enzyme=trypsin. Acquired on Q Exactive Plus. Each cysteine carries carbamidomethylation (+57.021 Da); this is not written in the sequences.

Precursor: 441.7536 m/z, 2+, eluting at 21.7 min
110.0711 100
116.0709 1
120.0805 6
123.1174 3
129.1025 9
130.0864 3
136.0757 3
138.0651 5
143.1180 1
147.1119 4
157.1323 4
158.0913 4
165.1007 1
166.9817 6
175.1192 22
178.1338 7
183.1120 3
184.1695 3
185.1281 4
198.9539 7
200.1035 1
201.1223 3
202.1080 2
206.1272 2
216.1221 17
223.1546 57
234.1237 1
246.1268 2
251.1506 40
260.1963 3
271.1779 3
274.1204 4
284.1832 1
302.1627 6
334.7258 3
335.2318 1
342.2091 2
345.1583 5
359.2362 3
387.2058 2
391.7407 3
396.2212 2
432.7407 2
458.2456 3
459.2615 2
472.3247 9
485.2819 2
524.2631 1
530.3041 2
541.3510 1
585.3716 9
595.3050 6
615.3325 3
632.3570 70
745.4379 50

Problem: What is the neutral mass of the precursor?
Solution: The value is 881.493 Da, the product of (m/z − 1.00728) and 2.

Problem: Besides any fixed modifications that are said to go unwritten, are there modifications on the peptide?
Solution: None to report.

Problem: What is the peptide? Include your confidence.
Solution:
#1 HLCLAIR (almost certain)

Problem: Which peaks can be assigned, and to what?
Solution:
  110.07 Imm-H
  632.36 y5
  223.15 a2
  745.44 y6
  251.15 b2
  175.12 y1
  472.32 y4
  595.31 b5
  345.16 internal-CLA
  185.13 internal-LA
  274.12 internal-LC
  157.13 internal-LA-CO
  158.09 y1-NH3
  359.24 y3
  615.33 y5-NH3
  271.18 y2-NH3
  458.25 internal-LCLA
  342.21 y3-NH3
  387.21 internal-LCL
  246.13 internal-LC-CO
  432.74 precursor-H2O²⁺
  524.26 b4

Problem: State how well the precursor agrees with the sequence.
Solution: Taking 441.7525 as the calculated m/z, the error equals +2.4 ppm.